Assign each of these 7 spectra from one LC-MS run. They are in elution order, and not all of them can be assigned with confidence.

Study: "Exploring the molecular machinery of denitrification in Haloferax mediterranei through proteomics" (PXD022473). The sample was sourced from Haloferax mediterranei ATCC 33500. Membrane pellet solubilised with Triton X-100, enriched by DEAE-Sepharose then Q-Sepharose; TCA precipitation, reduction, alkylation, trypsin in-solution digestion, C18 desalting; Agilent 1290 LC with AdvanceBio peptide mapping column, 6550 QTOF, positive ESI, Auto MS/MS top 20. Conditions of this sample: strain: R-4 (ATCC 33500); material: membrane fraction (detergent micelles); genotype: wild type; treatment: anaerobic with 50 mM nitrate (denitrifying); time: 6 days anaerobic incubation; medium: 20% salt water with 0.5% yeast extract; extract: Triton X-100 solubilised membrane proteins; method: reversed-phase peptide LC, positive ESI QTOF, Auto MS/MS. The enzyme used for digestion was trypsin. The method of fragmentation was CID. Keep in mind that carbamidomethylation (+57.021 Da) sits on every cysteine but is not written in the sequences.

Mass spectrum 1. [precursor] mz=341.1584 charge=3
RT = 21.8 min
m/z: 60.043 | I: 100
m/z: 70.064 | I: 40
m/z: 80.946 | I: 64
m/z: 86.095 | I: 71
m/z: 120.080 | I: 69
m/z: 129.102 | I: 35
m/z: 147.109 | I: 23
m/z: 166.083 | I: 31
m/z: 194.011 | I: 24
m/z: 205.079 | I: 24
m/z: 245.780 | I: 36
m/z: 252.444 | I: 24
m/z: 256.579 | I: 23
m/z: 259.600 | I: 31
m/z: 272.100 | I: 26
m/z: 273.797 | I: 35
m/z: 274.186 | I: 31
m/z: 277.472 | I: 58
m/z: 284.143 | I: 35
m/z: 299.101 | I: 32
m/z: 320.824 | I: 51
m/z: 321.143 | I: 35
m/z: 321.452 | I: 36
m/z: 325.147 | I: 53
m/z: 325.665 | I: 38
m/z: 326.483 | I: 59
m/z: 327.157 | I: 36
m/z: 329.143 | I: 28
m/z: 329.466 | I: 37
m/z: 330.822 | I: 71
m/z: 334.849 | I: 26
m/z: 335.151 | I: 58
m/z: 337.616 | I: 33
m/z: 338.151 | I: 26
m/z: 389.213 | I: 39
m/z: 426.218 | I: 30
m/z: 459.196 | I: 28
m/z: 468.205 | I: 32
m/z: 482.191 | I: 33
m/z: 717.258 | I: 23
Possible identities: {"SCHTFDVR": "80%"}
Precursor neutral mass: 1020.453 Da
Annotated peaks:
274.19 → y2
389.21 → y3
459.20 → y7-NH3²⁺
60.04 → a1
335.15 → p-H2O³⁺
120.08 → immonium F

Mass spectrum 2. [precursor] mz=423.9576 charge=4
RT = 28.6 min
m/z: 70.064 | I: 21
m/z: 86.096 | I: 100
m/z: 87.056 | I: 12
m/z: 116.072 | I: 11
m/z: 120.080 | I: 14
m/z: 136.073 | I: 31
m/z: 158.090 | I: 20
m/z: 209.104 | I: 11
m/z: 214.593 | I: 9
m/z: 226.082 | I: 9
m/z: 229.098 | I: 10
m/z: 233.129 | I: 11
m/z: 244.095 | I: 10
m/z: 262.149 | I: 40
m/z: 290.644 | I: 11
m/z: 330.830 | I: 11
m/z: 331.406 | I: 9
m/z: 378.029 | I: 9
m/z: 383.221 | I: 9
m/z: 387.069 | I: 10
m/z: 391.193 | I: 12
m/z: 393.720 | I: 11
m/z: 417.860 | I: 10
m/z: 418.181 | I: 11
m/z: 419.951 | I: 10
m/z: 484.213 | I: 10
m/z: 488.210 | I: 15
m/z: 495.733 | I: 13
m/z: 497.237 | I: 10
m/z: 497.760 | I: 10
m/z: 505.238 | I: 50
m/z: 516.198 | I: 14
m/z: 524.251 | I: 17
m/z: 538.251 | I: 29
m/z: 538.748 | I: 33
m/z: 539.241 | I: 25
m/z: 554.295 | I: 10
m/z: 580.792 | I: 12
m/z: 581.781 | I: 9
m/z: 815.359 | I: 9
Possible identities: {"HAEEKYPYGINESR": "90%"}
Elemental formula: C74H109N21O25 | Bonds covered: 5 of 13 | Protein match: ABC transporter substrate-binding protein (dppA, I3R0P6) | Protein positions: 405-418 | Precursor neutral mass: 1691.801 Da
Annotated peaks:
262.15 → y2
391.19 → y3
505.24 → y4
209.10 → b2
538.25 → b9²⁺
158.09 → y1-NH3
488.21 → y4-NH3
226.08 → NE-H2O internal
244.10 → NE internal
70.06 → immonium P
86.10 → immonium L/I
87.06 → immonium N
136.07 → immonium Y
538.75 → b9²⁺ M+1

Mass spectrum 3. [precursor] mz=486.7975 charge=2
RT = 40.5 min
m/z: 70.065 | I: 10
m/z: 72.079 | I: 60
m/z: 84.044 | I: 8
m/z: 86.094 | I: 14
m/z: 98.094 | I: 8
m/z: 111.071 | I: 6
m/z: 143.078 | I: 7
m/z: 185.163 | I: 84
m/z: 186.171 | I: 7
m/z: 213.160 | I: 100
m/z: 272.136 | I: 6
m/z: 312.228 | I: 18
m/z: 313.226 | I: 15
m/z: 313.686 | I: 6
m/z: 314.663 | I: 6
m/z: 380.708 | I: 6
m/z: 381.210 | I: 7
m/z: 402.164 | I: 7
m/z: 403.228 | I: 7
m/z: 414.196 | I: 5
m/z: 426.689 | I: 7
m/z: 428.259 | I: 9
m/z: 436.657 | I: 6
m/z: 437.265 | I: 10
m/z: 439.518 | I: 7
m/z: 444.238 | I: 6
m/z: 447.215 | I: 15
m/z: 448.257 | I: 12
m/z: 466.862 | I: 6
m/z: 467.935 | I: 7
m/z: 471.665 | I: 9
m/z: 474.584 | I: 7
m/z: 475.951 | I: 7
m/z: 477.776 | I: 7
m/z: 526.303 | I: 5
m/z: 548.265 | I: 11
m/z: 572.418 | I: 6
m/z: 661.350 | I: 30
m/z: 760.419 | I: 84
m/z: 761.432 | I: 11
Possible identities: {"VLVLTGAGDK": "90%"}
Elemental formula: C43H77N11O14 | Bonds covered: 4 of 9 | Protein match: Enoyl-CoA hydratase (paaG, I3R4L1) | Protein positions: 50-59 | Precursor neutral mass: 971.580 Da
Annotated peaks:
447.22 → y5
548.27 → y6
661.35 → y7
760.42 → y8
380.71 → y8²⁺
213.16 → b2
312.23 → b3
185.16 → a2
72.08 → immonium V
86.09 → immonium L/I

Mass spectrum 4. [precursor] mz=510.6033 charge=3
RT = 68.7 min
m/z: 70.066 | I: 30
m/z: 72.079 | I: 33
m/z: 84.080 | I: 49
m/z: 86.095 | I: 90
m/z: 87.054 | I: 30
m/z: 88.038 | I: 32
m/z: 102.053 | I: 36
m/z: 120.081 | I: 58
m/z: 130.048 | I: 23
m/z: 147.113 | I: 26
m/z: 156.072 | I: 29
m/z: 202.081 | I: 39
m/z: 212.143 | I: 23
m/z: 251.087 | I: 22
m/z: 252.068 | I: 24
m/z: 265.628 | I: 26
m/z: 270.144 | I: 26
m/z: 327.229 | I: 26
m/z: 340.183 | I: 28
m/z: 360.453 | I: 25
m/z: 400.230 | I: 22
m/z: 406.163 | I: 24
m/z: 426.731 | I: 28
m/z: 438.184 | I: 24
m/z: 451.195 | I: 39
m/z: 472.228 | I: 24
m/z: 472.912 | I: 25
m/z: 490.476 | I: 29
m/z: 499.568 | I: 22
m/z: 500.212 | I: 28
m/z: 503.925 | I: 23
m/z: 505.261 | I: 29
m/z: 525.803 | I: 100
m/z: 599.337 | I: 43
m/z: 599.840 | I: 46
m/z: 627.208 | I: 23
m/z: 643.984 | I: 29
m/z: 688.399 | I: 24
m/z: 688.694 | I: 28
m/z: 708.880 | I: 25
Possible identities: {"NSMFPLEISHGGIK": "85%"}
Elemental formula: C68H108N18O20S | Bonds covered: 4 of 13 | Protein match: Circadian regulator (kaiC1, I3R3X5) | Protein positions: 210-223 | Precursor neutral mass: 1528.788 Da
Annotated peaks:
147.11 → y1
525.80 → y10²⁺
599.34 → y11²⁺
202.08 → b2
87.05 → a1
70.07 → immonium P
84.08 → immonium K-NH3
86.10 → immonium L/I
120.08 → immonium F
599.84 → y11²⁺ M+1

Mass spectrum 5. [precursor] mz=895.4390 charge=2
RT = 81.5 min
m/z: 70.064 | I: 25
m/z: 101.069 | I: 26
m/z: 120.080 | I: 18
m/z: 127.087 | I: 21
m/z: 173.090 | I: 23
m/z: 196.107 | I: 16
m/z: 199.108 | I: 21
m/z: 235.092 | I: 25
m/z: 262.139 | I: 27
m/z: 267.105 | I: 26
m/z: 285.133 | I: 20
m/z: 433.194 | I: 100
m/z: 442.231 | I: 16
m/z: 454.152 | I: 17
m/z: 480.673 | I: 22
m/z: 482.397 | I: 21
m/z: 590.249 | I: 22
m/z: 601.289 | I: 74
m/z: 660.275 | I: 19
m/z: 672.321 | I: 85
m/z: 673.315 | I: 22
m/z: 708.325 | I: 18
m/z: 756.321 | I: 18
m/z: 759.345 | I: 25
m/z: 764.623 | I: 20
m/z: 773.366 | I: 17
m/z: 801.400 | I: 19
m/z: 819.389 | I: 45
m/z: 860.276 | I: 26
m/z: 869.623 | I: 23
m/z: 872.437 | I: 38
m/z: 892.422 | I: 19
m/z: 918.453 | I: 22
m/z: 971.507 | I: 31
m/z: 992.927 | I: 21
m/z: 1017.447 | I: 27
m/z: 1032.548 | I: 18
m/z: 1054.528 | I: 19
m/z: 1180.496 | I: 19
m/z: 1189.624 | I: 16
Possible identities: {"AVDDSTAVLVFAPAPTSE": "90%"}
Elemental formula: C79H124N18O29 | Bonds covered: 7 of 17 | Protein match: Cupin (HFX_2181, I3R6L0) | Protein positions: 85-102 | Precursor neutral mass: 1788.863 Da
Annotated peaks:
235.09 → y2
433.19 → y4
601.29 → y6
672.32 → y7
819.39 → y8
918.45 → y9
759.35 → b8
872.44 → b9
971.51 → b10
1189.62 → b12
199.11 → PT internal
70.06 → immonium P
120.08 → immonium F

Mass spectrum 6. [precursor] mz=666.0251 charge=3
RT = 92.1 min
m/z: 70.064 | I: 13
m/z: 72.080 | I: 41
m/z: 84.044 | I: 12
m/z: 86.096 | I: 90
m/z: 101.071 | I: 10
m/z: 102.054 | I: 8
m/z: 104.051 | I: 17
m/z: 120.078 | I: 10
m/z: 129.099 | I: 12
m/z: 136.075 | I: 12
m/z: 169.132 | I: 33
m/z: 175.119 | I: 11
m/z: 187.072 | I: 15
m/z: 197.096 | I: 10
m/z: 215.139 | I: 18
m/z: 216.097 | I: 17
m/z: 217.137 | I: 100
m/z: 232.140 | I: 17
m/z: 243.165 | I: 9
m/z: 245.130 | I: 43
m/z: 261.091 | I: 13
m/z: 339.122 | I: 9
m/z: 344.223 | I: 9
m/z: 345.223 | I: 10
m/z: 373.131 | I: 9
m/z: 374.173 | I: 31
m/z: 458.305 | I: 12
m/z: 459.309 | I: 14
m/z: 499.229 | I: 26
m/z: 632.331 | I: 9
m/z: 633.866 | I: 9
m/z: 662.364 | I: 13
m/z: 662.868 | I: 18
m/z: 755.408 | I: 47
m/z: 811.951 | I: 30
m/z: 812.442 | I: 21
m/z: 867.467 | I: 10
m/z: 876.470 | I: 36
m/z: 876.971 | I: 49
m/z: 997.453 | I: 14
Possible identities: {"LMEIGEGTSEIQHLIIGR": "99%"}
Elemental formula: C86H146N24O28S | Bonds covered: 9 of 17 | Protein match: Acyl-CoA dehydrogenase (acd, I3R3W2) | Protein positions: 359-376 | Precursor neutral mass: 1995.053 Da
Annotated peaks:
175.12 → y1
232.14 → y2
345.22 → y3
458.31 → y4
633.87 → y11²⁺
662.36 → y12²⁺
755.41 → y14²⁺
811.95 → y15²⁺
876.47 → y16²⁺
245.13 → b2
374.17 → b3
867.47 → y16-H2O²⁺
217.14 → a2
187.07 → GE internal
261.09 → ME internal
84.04 → immonium E-H2O
86.10 → immonium L/I
101.07 → immonium Q
102.05 → immonium E
104.05 → immonium M
662.87 → y12²⁺ M+1
876.97 → y16²⁺ M+1

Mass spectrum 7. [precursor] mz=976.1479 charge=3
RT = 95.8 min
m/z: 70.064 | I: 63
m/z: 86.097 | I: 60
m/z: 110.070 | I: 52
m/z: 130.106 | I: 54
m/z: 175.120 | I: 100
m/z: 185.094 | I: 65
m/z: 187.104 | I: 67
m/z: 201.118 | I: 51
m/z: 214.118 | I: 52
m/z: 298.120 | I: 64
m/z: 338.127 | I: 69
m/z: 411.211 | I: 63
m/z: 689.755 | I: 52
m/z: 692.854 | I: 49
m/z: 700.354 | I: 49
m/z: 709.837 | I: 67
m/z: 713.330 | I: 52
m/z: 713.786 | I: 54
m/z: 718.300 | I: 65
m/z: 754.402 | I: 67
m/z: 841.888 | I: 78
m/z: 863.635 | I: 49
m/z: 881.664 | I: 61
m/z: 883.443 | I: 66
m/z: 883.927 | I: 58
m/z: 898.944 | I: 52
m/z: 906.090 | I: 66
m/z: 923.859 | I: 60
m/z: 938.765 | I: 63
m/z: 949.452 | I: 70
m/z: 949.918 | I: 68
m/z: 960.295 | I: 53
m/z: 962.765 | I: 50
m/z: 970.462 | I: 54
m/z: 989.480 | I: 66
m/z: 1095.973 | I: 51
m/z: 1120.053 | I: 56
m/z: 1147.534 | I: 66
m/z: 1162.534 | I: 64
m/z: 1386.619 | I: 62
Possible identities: {"LPSEVLDLVRDEFHDPDGQWTGTSGR": "60%"}
Precursor neutral mass: 2925.422 Da
Annotated peaks:
175.12 → y1
949.45 → y9
906.09 → y24³⁺
754.40 → b7
883.44 → b15²⁺
989.48 → b17²⁺
970.46 → p-NH3³⁺
70.06 → immonium P
86.10 → immonium L/I
110.07 → immonium H